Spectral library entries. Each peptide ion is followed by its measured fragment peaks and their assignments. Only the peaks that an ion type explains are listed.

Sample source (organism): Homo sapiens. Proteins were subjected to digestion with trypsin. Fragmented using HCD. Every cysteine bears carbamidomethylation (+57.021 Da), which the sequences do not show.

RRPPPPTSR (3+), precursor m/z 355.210
112.09(195) (imm(R-NH3))
157.11(152) (b2²⁺)
158.09(151) (y1-NH3)
175.12(391) (y1)
197.12(411) (b3-NH3²⁺)
245.65(131) (b4-NH3²⁺)
254.16(334) (b4²⁺)
279.16(120) (y5²⁺)
296.18(634) (b2-NH3)
302.69(199) (b5²⁺)
327.68(128) (y6²⁺)
349.21(140) (precursor-H2O³⁺)
351.21(136) (b6²⁺)
363.20(105) (y3)
376.21(99) (y7²⁺)
393.24(303) (b3-NH3)
401.74(130) (b7²⁺)
442.24(113) (y4-H2O)
445.25(100) (b8²⁺)
454.26(258) (y8²⁺)
460.25(1000) (y4)
557.31(498) (y5)
654.36(119) (y6)
751.41(239) (y7)
ID confidence: 99%

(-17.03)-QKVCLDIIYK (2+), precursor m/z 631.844
101.07(89) (imm(Q))
129.10(1000) (y1-H2O)
130.09(283) (y1-NH3)
136.08(476) (imm(Y))
147.11(479) (y1)
222.12(164) (b2-H2O)
240.13(478) (b2)
260.11(66) (int. VC)
310.18(493) (y2)
321.19(198) (b3-H2O)
339.20(298) (b3)
342.20(98) (int. LDI)
389.15(149) (int. CLD)
423.26(112) (y3)
499.23(92) (b4)
502.23(118) (int. CLDI)
536.34(105) (y4)
651.37(108) (y5)
727.34(75) (b6)
764.45(103) (y6)
840.42(105) (b7)
924.49(250) (y7)
1023.55(93) (y8)
ID confidence: 99%

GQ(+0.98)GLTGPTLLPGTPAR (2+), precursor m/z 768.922
143.12(63) (int. GL-CO)
159.08(53) (a2)
171.11(56) (int. GL)
175.12(82) (y1)
187.07(135) (b2)
244.09(358) (b3)
254.15(51) (int. GLT-H2O)
272.16(63) (int. GLT)
326.18(53) (y3-NH3)
329.18(188) (a4)
343.21(152) (y3)
357.18(58) (b4)
430.23(58) (a5)
458.22(72) (b5)
497.23(49) (b6-H2O)
581.30(56) (y6-NH3)
598.33(1000) (y6)
711.41(330) (y7)
808.42(48) (b9-H2O)
824.50(178) (y8)
925.55(61) (y9)
1022.60(523) (y10)
1079.62(717) (y11)
1162.66(44) (y12-H2O)
1180.67(462) (y12)
ID confidence: 99%

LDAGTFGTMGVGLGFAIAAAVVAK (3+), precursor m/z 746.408
120.08(727) (imm(F))
143.12(67) (int. GL-CO)
147.11(72) (y1)
157.13(101) (int. AI-CO)
171.11(76) (int. GL)
177.10(116) (int. FG-CO)
185.13(65) (int. AI)
205.10(103) (int. FG)
214.12(82) (int. GVG)
218.15(166) (y2)
228.13(67) (int. GLG)
229.12(131) (b2)
276.13(122) (int. GFA)
313.19(155) (int. AAAV)
317.22(225) (y3)
416.29(159) (y4)
440.21(77) (b5-H2O)
458.22(85) (b5)
487.33(176) (y5)
558.36(532) (y6)
605.29(68) (b6)
629.40(1000) (y7)
742.48(729) (y8)
813.52(644) (y9)
933.42(134) (b10-H2O)
951.42(105) (b10)
960.59(204) (y10)
1017.61(555) (y11)
1032.49(95) (b11-H2O)
1050.50(100) (b11)
1089.50(215) (b12-H2O)
1107.52(238) (b12)
1187.72(134) (y13)
1259.61(155) (b14-H2O)
1277.62(221) (b14)
ID confidence: 99%

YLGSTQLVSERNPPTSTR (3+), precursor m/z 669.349
136.08(496) (imm(Y))
175.12(19) (y1)
249.16(530) (a2)
277.15(133) (b2)
329.68(11) (y6²⁺)
334.18(33) (b3)
464.75(21) (y8²⁺)
561.30(13) (y5)
572.79(64) (y10²⁺)
622.32(68) (y11²⁺)
658.35(37) (y6)
663.68(13) (precursor-NH3³⁺)
678.86(66) (y12²⁺)
734.39(11) (y13-NH3²⁺)
742.90(71) (y13²⁺)
772.40(12) (y7)
793.42(94) (y14²⁺)
836.94(89) (y15²⁺)
856.44(56) (y16-H2O²⁺)
865.45(1000) (y16²⁺)
921.99(119) (y17²⁺)
1127.55(10) (y10-NH3)
ID confidence: 99%

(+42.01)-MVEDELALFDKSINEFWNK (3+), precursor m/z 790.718
104.05(388) (imm(M))
120.08(395) (imm(F))
129.10(710) (y1-H2O)
146.06(570) (a1)
159.09(361) (imm(W))
174.06(491) (b1)
201.12(722) (int. SI)
229.12(726) (int. VE)
245.08(401) (int. ED)
261.16(769) (y2)
273.13(814) (b2)
344.15(557) (int. VED)
358.16(360) (int. DEL)
374.12(374) (int. EDE)
429.20(296) (int. DELA)
447.24(507) (y3)
594.30(398) (y4)
646.24(249) (b5)
714.35(321) (y11²⁺)
714.85(367) (y11²⁺ M+1)
770.89(320) (y12²⁺)
771.40(516) (y12²⁺ M+1)
806.41(625) (y13²⁺)
806.91(714) (y13²⁺ M+1)
837.39(571) (y6)
862.96(288) (y14²⁺)
863.46(528) (y14²⁺ M+1)
984.99(588) (y16²⁺)
985.49(1000) (y16²⁺ M+1)
1037.51(449) (y8)
1041.00(390) (y17-NH3²⁺)
1049.51(514) (y17²⁺)
1050.01(949) (y17²⁺ M+1)
ID confidence: 99%